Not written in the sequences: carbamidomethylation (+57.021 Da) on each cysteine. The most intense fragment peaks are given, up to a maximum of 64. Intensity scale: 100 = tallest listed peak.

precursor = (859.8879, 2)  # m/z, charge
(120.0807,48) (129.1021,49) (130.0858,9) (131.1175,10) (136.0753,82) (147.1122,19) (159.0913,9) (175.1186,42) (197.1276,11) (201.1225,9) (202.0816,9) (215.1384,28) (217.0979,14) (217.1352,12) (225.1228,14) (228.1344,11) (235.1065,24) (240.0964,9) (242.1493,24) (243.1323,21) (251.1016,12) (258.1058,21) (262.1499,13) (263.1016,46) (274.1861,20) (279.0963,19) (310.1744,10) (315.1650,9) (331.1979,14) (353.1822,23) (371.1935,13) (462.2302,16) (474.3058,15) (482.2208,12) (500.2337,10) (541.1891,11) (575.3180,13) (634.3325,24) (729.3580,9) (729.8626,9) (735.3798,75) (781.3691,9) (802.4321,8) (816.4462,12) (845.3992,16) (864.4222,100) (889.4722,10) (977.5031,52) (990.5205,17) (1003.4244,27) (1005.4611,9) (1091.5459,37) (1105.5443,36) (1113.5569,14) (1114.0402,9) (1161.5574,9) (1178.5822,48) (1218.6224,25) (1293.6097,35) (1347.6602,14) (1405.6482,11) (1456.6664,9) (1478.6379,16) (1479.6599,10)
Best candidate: FDYDSNLETCSIVR
How sure: very strong
Next best: none
Molecular formula: C73H111N19O27S
Error: -0.3 ppm
Bond coverage: 11 of 13
Species: Nasonia vitripennis
Residues whose order the peaks leave open: F1-D2, S11-I12
Peak annotations: 120.08 Imm-F, 136.08 Imm-Y, 175.12 y1, 201.12 internal SI, 202.08 internal SN, 228.13 internal NL, 235.11 a2, 251.10 internal DY-CO, 263.10 b2, 274.19 y2, 279.10 internal DY, 315.17 internal SNL, 474.31 y4, 541.19 b4, 634.33 y5, 735.38 y6, 864.42 y7, 977.50 y8, 1091.55 y9, 1161.56 y10-NH3, 1178.58 y10, 1293.61 y11, 1456.67 y12
Another precursor seems to contribute: EIQELDTSNIIAESR (2+, m/z 859.43): 243.13 b2, 262.15 y2, 371.19 b3, 462.23 y4, 500.23 b4, 889.47 y8, 990.52 y9, 1105.54 y10, 1218.62 y11

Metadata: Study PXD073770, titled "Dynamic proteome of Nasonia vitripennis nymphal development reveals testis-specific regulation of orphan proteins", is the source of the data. Origin (species): Nasonia vitripennis. The sample was digested using trypsin. These spectra were measured on Q Exactive HF.